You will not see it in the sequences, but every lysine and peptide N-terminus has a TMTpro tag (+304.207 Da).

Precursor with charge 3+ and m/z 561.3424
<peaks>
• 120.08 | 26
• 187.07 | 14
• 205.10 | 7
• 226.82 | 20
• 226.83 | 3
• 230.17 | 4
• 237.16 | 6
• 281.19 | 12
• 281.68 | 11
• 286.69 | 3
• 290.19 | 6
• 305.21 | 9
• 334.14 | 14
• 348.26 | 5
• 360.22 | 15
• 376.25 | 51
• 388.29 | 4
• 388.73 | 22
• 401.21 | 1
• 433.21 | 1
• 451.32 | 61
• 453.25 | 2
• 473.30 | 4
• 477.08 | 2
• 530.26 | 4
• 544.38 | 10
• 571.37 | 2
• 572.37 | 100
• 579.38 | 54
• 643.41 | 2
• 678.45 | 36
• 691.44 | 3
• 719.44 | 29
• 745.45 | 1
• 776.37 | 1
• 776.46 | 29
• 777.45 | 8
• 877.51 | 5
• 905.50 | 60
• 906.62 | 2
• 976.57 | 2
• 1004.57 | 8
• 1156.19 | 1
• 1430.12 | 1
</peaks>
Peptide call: APVFGEVVQK 99%
Modifications: only the fixed ones
Elemental formula: C66[13C]14H130N14[15N]4O20
Calculated mass: 1681.0060 Da
Precursor mass error: -0.4 ppm
Matched intensity: 83%
Bond coverage: 9 of 9
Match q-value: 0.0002
From protein: PilC bacterial type II secretion system protein (pilC, Q6MMW2)
Organism: Bdellovibrio bacteriovorus
Neutral mass: 1681.005 Da
Residues the ladder does not order: none
Assigned peaks: y1 = 451.32 | y2 = 579.38 | y2^2 = 290.19 | y3 = 678.45 | b1 = 376.25 | b2 = 473.30 | b3 = 572.37 | b4 = 719.44 | b5 = 776.46 | b6 = 905.50 | b7 = 1004.57 | y2-17^2 = 281.68 | a1 = 348.26 | a3 = 544.38 | a4 = 691.44 | a6 = 877.51 | a7 = 976.57 | internal GE = 187.07 | internal FG = 205.10 | internal FGE = 334.14 | internal PVFG = 401.21 | internal VFGE = 433.21 | internal PVFGE = 530.26 | immonium F = 120.08 | cleaved tag = 305.21

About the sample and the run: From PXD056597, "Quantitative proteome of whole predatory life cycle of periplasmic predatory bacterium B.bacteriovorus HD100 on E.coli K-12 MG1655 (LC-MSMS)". The sample is from Bdellovibrio bacteriovorus HD100. Experimental condition: strain: HD100 and K-12 MG1655; material: cell pellet; genotype: wild type; medium: Ca/HEPES buffer. enzyme=trypsin. Mass spectrometer used: Orbitrap Fusion Lumos.